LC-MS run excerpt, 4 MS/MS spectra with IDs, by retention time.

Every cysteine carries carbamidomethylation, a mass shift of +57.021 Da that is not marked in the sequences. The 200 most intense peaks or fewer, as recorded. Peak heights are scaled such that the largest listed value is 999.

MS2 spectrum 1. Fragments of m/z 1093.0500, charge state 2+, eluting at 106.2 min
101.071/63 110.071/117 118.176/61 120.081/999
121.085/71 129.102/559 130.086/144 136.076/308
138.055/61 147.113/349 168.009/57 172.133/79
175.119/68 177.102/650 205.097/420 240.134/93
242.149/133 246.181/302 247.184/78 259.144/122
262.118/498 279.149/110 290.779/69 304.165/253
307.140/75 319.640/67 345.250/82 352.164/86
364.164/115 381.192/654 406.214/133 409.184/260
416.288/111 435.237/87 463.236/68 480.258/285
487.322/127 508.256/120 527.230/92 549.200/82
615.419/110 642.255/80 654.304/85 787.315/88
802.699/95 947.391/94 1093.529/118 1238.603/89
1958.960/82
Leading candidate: GFGFVYFQNHDAADKAAVVK selected as M+1
Confidence in the match: high
Mods: none
Order not fixed by the main ion series: G1-F2, Y6-D14
Fragment matches: imm(Q) = 101.07 | imm(H) = 110.07 | imm(F) = 120.08 | imm(F) isotope = 121.09 | y1-H2O = 129.10 | y1-NH3 = 130.09 | imm(Y) = 136.08 | y1 = 147.11 | a2 = 177.10 | b2 = 205.10 | internal-AAV = 242.15 | y2 = 246.18 | y2 isotope = 247.18 | b3 = 262.12 | internal-GFV = 304.17 | y3 = 345.25 | internal-FGF = 352.16 | a4 = 381.19 | b4 = 409.18 | y4 = 416.29 | a5 = 480.26 | y5 = 487.32 | b5 = 508.26 | y6 = 615.42

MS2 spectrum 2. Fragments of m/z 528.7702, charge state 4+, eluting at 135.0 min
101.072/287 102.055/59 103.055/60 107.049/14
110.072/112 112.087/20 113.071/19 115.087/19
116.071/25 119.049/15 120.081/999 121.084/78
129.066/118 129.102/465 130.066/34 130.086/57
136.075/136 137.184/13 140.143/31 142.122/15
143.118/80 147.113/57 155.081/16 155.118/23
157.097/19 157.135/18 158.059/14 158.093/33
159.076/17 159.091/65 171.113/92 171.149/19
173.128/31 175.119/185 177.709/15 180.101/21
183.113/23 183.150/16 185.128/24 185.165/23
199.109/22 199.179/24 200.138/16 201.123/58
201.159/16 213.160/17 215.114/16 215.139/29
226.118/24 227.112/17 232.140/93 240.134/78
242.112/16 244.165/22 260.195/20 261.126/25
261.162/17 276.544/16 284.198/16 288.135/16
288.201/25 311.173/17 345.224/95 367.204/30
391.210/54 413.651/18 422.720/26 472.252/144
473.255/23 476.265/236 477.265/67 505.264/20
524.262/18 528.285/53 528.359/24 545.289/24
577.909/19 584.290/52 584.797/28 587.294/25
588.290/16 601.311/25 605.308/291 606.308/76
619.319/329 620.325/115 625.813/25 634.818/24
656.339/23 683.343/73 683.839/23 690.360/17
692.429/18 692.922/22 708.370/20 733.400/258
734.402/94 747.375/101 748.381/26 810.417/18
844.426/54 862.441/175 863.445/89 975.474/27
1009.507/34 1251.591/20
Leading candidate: GAFSRLDPTGTFEKEMIGR
Confidence in the match: very high
Mods: none
Order not fixed by the main ion series: G1-A2, F3-D7, G10-T11
Fragment matches: a2 = 101.07 | imm(E) = 102.06 | imm(R-NH3) = 112.09 | imm(F) = 120.08 | imm(F) isotope = 121.08 | b2 = 129.07 | internal-IG-CO = 143.12 | y1-NH3 = 158.09 | internal-TG = 159.08 | internal-IG = 171.11 | y1 = 175.12 | internal-PT = 199.11 | y2-NH3 = 215.11 | y2 = 232.14 | y3 = 345.22 | y6++ = 367.20 | internal-FSR = 391.21 | b8++ = 422.72 | internal-SRLD = 472.25 | internal-SRLD isotope = 473.26 | y4 = 476.27 | y4 isotope = 477.27 | y8++ = 505.26 | prec-H2O++++ = 524.26 | y10++ = 584.29 | y5-H2O = 587.29 | y5-NH3 = 588.29 | y5 = 605.31 | y5 isotope = 606.31 | b12++ = 625.81 | y11++ = 634.82 | y12++ = 683.34 | y12++ isotope = 683.84 | y6 = 733.40 | y6 isotope = 734.40 | b7 = 747.38 | b7 isotope = 748.38 | b8 = 844.43 | y7 = 862.44 | y7 isotope = 863.45 | y8 = 1009.51 | y11-NH3 = 1251.59

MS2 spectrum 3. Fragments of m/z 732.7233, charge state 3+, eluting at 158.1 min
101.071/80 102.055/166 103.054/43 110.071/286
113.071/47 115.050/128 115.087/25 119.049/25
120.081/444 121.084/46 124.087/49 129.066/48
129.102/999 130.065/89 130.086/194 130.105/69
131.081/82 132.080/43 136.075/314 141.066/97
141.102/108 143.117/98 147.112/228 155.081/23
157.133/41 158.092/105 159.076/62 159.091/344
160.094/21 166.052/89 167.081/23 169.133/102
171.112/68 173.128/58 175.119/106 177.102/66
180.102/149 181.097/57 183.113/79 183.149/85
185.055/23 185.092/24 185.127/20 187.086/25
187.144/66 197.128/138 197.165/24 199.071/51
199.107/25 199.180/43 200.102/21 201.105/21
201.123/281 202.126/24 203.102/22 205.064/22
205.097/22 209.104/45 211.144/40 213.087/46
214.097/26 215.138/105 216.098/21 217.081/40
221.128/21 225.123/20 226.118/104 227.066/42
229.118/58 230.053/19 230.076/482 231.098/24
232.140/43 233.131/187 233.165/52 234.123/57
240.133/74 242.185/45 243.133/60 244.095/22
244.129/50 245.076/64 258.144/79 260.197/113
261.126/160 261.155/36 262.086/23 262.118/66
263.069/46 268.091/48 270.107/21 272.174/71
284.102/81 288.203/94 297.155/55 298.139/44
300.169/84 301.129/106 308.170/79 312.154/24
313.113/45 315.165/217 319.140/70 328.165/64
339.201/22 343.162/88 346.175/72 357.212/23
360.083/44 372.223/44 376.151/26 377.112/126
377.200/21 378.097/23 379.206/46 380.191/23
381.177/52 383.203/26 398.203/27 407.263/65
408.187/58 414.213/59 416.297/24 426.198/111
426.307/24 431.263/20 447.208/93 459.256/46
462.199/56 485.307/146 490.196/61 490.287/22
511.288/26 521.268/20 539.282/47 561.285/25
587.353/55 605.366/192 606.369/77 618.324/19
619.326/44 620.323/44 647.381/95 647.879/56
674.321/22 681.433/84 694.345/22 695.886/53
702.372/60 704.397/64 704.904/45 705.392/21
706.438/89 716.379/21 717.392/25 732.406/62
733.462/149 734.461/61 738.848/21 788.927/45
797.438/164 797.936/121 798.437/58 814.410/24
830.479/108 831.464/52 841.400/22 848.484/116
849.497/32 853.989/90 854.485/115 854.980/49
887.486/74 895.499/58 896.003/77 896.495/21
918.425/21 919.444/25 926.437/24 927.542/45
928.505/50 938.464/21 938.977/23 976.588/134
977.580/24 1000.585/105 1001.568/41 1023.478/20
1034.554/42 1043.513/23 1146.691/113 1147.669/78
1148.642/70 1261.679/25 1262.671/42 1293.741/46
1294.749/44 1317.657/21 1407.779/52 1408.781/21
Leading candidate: GGDIM(ox)LWNFGIKDKPTFIK
Confidence in the match: very high
Mods: oxidation on M5
Order not fixed by the main ion series: G10-I11, D13-K14, P15-T16
Fragment matches: b2 = 115.05 | imm(F) = 120.08 | imm(F) isotope = 121.08 | y1-H2O = 129.10 | y1-NH3 = 130.09 | y1-H2O isotope = 130.11 | y1 = 147.11 | imm(W) = 159.09 | imm(W) isotope = 160.09 | b3 = 230.08 | y2-H2O = 242.19 | y2 = 260.20 | a4 = 315.17 | internal-NFG = 319.14 | internal-PTF-H2O = 328.17 | b4 = 343.16 | internal-PTF = 346.18 | internal-IKD = 357.21 | internal-KDK = 372.22 | internal-DIM(ox) = 376.15 | y3 = 407.26 | internal-LWN = 414.21 | b5-CH4SO = 426.20 | internal-M(ox)LW = 447.21 | internal-PTFI = 459.26 | a5 = 462.20 | internal-IKDK = 485.31 | b5 = 490.20 | b6-CH4SO = 539.28 | internal-LWNF = 561.29 | y5-H2O = 587.35 | y5 = 605.37 | y5 isotope = 606.37 | y11++ = 647.38 | y11++ isotope = 647.88 | y12-NH3++ = 695.89 | y12++ = 704.40 | y12++ isotope = 704.90 | y13-NH3++ = 788.93 | y13++ = 797.44 | y13++ isotope = 797.94 | y13++ 2nd isotope = 798.44 | y7-H2O = 830.48 | y7-NH3 = 831.46 | y7 = 848.48 | y14++ = 853.99 | y14++ isotope = 854.49 | y14++ 2nd isotope = 854.98 | y8 = 976.59 | y10 = 1146.69 | y11 = 1293.74 | y11 isotope = 1294.75 | y12 = 1407.78 | y12 isotope = 1408.78

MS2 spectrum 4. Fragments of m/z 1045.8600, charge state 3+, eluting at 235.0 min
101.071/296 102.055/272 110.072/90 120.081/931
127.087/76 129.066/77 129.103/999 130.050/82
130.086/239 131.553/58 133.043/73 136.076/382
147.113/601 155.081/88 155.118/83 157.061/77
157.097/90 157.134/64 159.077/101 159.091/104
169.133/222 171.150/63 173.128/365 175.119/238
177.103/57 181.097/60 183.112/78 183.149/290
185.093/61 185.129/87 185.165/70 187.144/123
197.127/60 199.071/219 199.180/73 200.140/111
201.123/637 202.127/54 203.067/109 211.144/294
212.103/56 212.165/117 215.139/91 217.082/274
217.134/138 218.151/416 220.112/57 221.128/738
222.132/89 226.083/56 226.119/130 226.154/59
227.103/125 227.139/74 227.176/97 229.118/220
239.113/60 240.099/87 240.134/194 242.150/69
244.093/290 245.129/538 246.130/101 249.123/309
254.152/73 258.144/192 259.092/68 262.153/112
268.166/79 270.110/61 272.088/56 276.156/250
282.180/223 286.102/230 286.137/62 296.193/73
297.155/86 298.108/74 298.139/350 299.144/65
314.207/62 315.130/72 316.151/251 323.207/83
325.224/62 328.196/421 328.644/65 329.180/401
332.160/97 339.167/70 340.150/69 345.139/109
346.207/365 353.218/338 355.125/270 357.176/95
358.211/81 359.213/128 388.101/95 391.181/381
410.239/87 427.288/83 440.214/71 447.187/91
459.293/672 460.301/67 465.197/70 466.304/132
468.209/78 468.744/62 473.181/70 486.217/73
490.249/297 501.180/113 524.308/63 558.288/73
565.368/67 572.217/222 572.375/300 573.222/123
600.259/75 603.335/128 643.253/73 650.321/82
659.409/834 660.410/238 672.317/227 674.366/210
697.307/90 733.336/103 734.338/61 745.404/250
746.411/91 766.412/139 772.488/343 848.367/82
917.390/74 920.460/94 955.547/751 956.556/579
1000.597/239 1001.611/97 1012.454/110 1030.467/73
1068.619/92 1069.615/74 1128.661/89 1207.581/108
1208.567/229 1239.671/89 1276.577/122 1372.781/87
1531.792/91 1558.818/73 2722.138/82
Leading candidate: LSDSTTGADSLLDISSEADQQDLLSLLQAK selected as M+1
Confidence in the match: high
Mods: none
Order not fixed by the main ion series: L1-S2, S4-A8, S10-D13, I14-Q20, D22-L23
Fragment matches: imm(Q) = 101.07 | imm(E) = 102.06 | y1-H2O = 129.10 | y1-NH3 = 130.09 | y1 = 147.11 | a2 = 173.13 | b2-H2O = 183.11 | y2-H2O = 200.14 | b2 = 201.12 | b2 isotope = 202.13 | y2 = 218.15 | internal-GAD = 244.09 | b3-H2O = 298.14 | b3-H2O isotope = 299.14 | internal-SLL = 314.21 | internal-ADQ = 315.13 | b3 = 316.15 | y3-H2O = 328.20 | y3-NH3 = 329.18 | internal-TGAD = 345.14 | y3 = 346.21 | internal-QDL = 357.18 | internal-LLSL = 427.29 | y4 = 459.29 | b5-H2O = 486.22 | y5 = 572.38 | y6 = 659.41 | y6 isotope = 660.41 | b8 = 733.34 | b8 isotope = 734.34 | y7 = 772.49 | b9 = 848.37 | b10-H2O = 917.39 | y9 = 1000.60 | b11-H2O = 1030.47 | y10 = 1128.66 | b13 = 1276.58

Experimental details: The sample analysed here came from Homo sapiens. Recorded for this sample: material: primary fibroblasts; treatment: untreated control; extract: nuclear protein fraction; method: LC-MS/MS Q Exactive, data-dependent, label-free. Proteolysis: trypsin. Fragmentation was done with HCD.